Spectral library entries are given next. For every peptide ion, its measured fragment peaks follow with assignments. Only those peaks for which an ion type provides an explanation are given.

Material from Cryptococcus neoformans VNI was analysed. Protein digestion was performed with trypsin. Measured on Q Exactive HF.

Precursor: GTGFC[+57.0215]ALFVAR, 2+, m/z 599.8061
(72.081, 64) "imm V";
(74.061, 9) "imm T";
(86.097, 100) "imm L/I";
(120.081, 62) "imm F";
(131.082, 23) "a2";
(133.043, 15) "imm C(cam)";
(141.066, 12) "b2-H2O";
(143.118, 30) "internal VA-CO";
(159.076, 33) "b2";
(171.113, 25) "internal VA";
(175.119, 27) "y1";
(177.102, 25) "internal GF-CO";
(198.087, 36) "b3-H2O";
(205.098, 6) "internal GF";
(216.098, 14) "b3";
(232.075, 6) "internal C[+57.0215]A";
(246.156, 33) "y2";
(335.171, 40) "a4";
(345.157, 12) "b4-H2O";
(345.224, 29) "y3";
(363.167, 14) "b4";
(365.128, 9) "internal GFC[+57.0215]";
(418.726, 14) "y7++";
(492.293, 61) "y4";
(590.799, 8) "precursor-H2O++";
(605.377, 46) "y5";
(676.415, 44) "y6";
(836.445, 27) "y7"
Confidence: 0.99